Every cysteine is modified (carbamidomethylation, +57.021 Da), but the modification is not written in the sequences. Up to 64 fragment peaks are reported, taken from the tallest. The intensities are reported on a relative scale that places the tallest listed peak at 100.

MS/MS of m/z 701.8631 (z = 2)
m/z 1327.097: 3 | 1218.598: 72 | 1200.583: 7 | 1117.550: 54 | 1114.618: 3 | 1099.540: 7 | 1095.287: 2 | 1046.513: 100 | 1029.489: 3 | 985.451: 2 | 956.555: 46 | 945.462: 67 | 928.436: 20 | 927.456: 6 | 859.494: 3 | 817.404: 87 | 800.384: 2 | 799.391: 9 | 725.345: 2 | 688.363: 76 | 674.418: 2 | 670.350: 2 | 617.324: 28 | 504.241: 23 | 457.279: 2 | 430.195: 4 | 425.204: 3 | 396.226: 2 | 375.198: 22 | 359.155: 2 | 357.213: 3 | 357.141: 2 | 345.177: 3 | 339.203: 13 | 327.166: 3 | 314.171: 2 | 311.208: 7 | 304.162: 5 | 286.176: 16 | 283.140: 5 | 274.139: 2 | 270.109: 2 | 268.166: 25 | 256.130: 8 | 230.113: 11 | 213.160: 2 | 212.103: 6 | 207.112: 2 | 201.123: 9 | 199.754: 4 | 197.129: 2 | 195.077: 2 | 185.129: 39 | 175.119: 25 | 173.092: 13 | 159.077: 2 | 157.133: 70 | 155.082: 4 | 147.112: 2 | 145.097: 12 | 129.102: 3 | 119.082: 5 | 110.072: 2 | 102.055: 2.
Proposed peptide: AITATQEALEAER - confident, 99%
PTMs: none; Monoisotopic mass: 1401.7100 Da; Precursor error: +1.2 ppm; Explained intensity: 87%; Bond coverage: 11 of 12; Source protein: Putative DNAj (Hsp40) homolog, subfamily C, member (G4V985); Residues: 258-270
Annotated peaks:
- imm. E, 102.055
- int. TA-28, 145.097
- int. TA-18, 155.082
- a2, 157.133
- int. TA, 173.092
- y1, 175.119
- b2, 185.129
- int. TQ-18, 212.103
- int. TQ, 230.113
- int. TAT-18, 256.130
- b3-18, 268.166
- int. TAT, 274.139
- b3, 286.176
- y2, 304.162
- int. EAL, 314.171
- b4-18, 339.203
- b4, 357.213
- int. TQE, 359.155
- y3, 375.198
- int. ATQE, 430.195
- y4, 504.241
- y5, 617.324
- y6-18, 670.350
- y6, 688.363
- y7-18, 799.391
- y7-17, 800.384
- y7, 817.404
- y8-18, 927.456
- y8-17, 928.436
- y8, 945.462
- y9-17, 1029.489
- y9, 1046.513
- y10-18, 1099.540
- y10, 1117.550
- y11-18, 1200.583
- y11, 1218.598

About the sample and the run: The biological source of the sample is Schistosoma mansoni. Digest: trypsin.